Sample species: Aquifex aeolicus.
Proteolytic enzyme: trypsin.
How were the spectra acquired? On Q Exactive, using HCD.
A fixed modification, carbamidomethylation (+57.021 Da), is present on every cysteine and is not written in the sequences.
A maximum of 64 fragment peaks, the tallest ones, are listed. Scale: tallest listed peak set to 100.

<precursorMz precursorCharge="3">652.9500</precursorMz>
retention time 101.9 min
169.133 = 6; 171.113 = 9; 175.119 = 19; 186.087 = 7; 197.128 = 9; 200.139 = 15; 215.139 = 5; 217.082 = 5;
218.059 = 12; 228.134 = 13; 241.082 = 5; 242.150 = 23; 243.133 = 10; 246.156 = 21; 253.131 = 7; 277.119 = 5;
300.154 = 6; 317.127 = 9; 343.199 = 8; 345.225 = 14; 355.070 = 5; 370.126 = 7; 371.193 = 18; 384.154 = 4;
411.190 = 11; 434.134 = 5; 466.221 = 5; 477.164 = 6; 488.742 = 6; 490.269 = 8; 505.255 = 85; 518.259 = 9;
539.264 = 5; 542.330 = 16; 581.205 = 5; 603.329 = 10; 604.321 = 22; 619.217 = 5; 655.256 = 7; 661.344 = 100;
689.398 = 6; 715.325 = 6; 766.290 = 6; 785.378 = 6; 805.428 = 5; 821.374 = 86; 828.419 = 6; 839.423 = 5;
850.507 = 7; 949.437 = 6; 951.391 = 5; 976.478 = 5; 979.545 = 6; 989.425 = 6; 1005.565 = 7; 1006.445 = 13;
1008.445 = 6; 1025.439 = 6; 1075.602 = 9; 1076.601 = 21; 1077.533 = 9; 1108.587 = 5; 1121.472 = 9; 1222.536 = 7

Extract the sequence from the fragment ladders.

Precursor at m/z 652.9500 and 3+, hence neutral mass 1955.828 Da.

y series, C-terminal residue first, counted from water plus a proton (19.018):
y1 175.119: +156.101 = R
y2 246.156: +71.037 = A
y3 345.225: +99.069 = V
y4 505.255: +160.030 = C(+57.02)
y5 604.321: +99.066 = V
y6 661.344: +57.023 = G
y7 821.374: +160.030 = C(+57.02)
y8 949.437: +128.063 = Q
y9 1006.445: +57.008 = G
y10 1121.472: +115.027 = D
y11 1222.536: +101.064 = T
From the final y ion to the full peptide (MH+): 734.30 = a gap of unknown composition

Stepping through the b ions from the N-terminus, beginning from a proton (1.007):
b? 242.150: +241.143 = perhaps L/I + Q (order unknown)
b? 371.193: +129.043 = E
b? 518.259: +147.066 = F
b? 951.391: +433.132 = a gap of unknown composition

Across the two ladders, b 518.259 to the complement of y 1222.536: 217.05 = perhaps C(+57.02) + G (order unknown)

Together the steps give [241.143 Da]EF[217.05 Da]TDGQCGVCVAR, with each open stretch written as its mass.

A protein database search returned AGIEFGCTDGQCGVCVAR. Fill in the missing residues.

The gap of 241.143 is AGI, calculated 241.143.
The gap of 217.05 is GC[Carbamidomethyl], calculated 217.052.
Calculated mass 1955.829 Da; observed 1955.828 Da.

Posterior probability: 0.99
Peaks accounted for:
171.113: GI internal
175.119: y1
186.087: GQ internal
215.139: IE-CO internal
217.082: TD internal
218.059: GC internal
242.150: b3
243.133: IE internal
246.156: y2
253.131: y4++
277.119: EF internal
300.154: GIE internal
317.127: CGV internal
343.199: a4
345.225: y3
371.193: b4
411.190: y7++
434.134: GCTD internal
490.269: a5
505.255: y4
518.259: b5
604.321: y5
661.344: y6
821.374: y7
949.437: y8
951.391: b9
989.425: y9-NH3
1006.445: y9
1121.472: y10
1222.536: y11